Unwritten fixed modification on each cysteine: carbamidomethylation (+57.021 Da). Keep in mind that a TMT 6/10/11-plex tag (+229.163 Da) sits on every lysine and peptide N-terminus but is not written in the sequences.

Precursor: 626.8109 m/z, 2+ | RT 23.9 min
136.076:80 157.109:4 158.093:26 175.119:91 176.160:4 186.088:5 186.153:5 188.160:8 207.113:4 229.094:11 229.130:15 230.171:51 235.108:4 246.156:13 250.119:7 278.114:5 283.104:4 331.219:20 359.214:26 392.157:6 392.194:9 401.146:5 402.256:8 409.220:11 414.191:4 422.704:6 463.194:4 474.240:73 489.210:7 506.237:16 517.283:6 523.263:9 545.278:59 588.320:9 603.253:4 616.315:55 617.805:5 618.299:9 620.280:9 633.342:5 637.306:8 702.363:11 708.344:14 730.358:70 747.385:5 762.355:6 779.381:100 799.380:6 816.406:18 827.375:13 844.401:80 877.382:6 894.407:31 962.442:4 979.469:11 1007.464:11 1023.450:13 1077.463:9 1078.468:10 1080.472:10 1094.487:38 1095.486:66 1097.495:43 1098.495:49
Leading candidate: EDAANNYAR, 0.99
Calculated monoisotopic mass: 1251.6047 Da | Share of listed intensity explained: 77% | Measured neutral mass: 1251.607 Da
Marked peaks: Imm-Y 136.08, y1-H2O 157.11, y1-NH3 158.09, y1 175.12, internal AN 186.09, internal YA-CO 207.11, internal NN 229.09, y2-NH3 229.13, whole tag 230.17, internal YA 235.11, y2 246.16, internal NY-CO 250.12, internal NY 278.11, a1 331.22, b1 359.21, internal NNY 392.16, y3-NH3 392.19, y3 409.22, internal ANNY 463.19, b2 474.24, y4-NH3 506.24, a3 517.28, y4 523.26, b3 545.28, a4 588.32, b4 616.32, precursor-H2O²⁺ 617.81, precursor-NH3²⁺ 618.30, y5-NH3 620.28, y5 637.31, a5 702.36, y6 708.34, b5 730.36, y7-NH3 762.36, y7 779.38, a6 816.41, b6-NH3 827.38, b6 844.40, y8-NH3 877.38, y8 894.41, a7 979.47, b7 1007.46

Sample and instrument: This one is from Mus musculus. Experimental condition: material: spinal cord, Triton X-100 insoluble fraction; extract: 0.5% Triton X-100 insoluble fraction. Proteolysis was carried out with trypsin. The instrument used was Orbitrap Fusion Lumos.